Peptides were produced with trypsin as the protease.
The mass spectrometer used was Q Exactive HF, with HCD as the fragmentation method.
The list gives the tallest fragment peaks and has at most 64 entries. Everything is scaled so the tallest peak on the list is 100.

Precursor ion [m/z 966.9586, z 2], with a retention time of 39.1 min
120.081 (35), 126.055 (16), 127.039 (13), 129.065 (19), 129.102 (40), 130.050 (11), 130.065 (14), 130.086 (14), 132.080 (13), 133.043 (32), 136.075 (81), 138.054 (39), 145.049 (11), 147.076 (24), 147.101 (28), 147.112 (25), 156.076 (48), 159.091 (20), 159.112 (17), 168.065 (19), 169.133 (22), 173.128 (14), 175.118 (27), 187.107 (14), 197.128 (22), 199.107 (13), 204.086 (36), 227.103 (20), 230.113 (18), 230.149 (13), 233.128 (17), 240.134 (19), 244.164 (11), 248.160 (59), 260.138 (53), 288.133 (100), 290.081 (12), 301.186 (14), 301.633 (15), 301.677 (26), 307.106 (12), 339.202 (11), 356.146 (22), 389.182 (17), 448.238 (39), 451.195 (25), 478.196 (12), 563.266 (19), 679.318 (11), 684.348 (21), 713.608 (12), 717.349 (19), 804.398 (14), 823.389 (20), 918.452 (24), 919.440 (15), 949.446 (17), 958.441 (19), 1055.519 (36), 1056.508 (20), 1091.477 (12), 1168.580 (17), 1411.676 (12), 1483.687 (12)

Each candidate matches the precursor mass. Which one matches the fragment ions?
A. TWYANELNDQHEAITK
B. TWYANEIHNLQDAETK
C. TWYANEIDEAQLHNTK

B fits best.

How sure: 0.99
Ion assignments: y1 (147.112), y2 (248.160), y4 (448.238), y5 (563.266), y7 (804.398), y8 (918.452), y9 (1055.519), y10 (1168.580), y12 (1411.676), y14²⁺ (823.389), b2 (288.133), b3 (451.195), y1-H2O (129.102), y1-NH3 (130.086), y2-H2O (230.149), a2 (260.138), p-NH3²⁺ (958.441), Y immonium (136.075), W immonium (159.091)